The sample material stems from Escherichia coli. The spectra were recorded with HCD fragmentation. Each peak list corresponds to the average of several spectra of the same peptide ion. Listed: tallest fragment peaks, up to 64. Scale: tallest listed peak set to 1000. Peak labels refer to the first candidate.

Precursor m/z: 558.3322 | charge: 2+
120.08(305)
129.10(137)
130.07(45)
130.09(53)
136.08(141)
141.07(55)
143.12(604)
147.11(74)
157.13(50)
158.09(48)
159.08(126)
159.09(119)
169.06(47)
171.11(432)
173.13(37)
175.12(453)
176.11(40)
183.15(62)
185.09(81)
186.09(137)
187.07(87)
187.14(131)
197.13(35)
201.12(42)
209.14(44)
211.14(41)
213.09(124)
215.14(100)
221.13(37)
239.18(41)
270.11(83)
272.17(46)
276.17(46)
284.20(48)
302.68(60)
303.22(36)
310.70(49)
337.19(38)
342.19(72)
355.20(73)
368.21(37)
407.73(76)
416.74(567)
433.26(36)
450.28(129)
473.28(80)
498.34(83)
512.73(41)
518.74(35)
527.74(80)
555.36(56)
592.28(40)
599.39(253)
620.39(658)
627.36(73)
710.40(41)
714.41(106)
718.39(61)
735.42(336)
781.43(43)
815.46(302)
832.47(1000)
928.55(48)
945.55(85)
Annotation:
175.12 y1 +R
303.22 y2 +K
450.28 y3 +F
620.39 y5 +GI
310.70 y5++
735.42 y6 +D
368.21 y6++
832.47 y7 +P
416.74 y7++
945.55 y8 +L
473.28 y8++
171.11 b2 +GI
284.20 b3 +L
158.09 y1-NH3
433.26 y3-NH3
718.39 y6-NH3
407.73 y7-H2O++
143.12 a2
183.15 internal-LP-CO
185.09 internal-PD-CO
211.14 internal-LP
213.09 internal-PD
270.11 internal-PDG
276.17 internal-FK
120.08 Imm-F
Sequence: GILPDGIFKR, confident
Theoretical neutral mass: 1114.6499 Da | Intensity explained: 64% | Cleavages seen: 7 of 9 | Order not fixed by the main ion series: G1-I2, G6-I7